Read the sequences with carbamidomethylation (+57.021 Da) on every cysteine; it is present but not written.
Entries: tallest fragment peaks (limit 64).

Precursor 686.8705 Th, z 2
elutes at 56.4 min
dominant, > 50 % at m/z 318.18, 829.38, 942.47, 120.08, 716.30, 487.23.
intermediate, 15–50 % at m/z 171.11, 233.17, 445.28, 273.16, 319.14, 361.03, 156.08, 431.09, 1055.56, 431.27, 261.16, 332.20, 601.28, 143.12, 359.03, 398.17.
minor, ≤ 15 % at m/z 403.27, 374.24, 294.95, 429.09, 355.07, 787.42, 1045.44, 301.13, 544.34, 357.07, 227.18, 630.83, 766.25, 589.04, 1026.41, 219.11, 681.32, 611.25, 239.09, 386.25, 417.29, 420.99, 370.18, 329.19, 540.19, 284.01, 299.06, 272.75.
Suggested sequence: VAFLLLDNPAYH
Estimated confidence: 99%
Alternative assignments: none
Modified residues: none; Chemical formula: C66H97N15O17; Bonds covered: 9 of 11; Order taken from the database: V1-A2, P9-A10
Peak labels:
120.08	Imm-F
143.12	a_2
156.08	y_1
171.11	b_2
219.11	internal AF
227.18	internal LL
233.17	internal FL-CO
261.16	internal FL
301.13	y_2-H2O
318.18	b_3
319.14	y_2
332.20	internal AFL
374.24	internal FLL
398.17	internal DNPA
403.27	a_4
431.27	b_4
445.28	internal AFLL
487.23	y_4
544.34	b_5
601.28	y_5
716.30	y_6
829.38	y_7
942.47	y_8
1055.56	y_9

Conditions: Organism: Homo sapiens. Fragment ions were generated by HCD.